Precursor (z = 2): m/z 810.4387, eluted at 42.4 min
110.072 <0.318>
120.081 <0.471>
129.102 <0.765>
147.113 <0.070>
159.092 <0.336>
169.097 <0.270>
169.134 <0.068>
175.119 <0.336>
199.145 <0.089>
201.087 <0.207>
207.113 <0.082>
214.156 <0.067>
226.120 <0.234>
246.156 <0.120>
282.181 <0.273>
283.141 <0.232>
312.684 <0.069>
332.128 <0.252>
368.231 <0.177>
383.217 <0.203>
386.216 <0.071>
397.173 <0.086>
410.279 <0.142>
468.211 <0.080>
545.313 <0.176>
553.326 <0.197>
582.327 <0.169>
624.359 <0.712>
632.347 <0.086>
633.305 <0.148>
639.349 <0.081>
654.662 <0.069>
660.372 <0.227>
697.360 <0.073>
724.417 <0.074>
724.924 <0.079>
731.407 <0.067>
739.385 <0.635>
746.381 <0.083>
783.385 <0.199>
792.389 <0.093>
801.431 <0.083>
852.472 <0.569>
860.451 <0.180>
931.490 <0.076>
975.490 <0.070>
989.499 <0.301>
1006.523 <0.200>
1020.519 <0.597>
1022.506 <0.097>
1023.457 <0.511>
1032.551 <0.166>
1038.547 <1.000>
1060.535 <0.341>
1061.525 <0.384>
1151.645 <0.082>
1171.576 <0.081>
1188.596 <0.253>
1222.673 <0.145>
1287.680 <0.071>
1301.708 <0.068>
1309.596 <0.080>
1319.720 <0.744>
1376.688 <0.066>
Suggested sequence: GDKPAIWLDAGIHAR (prob. 99%)
Chemical formula: C73H114N22O20
Precursor error: +3.0 ppm
Intensity explained: 49%
Backbone bonds with an ion: 12 of 14
Source protein: Carboxypeptidase A2 (CPA2, P48052)
Taxon: Homo sapiens
Observed mass: 1618.863 Da
Residues the ladder does not order: G1-D2, G11-I12
Peak labels: 1038.547 y9+; 1319.720 y12+; 624.359 y6+; 739.385 y7+; 852.472 y8+; 159.092 Imm-W; 175.119 y1+; 110.072 Imm-H; 282.181 int(PAI); 169.097 int(PA); 283.141 b3-H2O+; 660.372 y12++; 383.217 y3+; 553.326 y5+; 582.327 b6+; 1222.673 y11+; 410.279 int(KPAI); 246.156 y2+; 801.431 prec-H2O++; 1151.645 y10+; 724.924 y13++ isotope; 724.417 y13++; 1301.708 y12-H2O+

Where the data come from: Derived from Homo sapiens. Ions fragmented via HCD.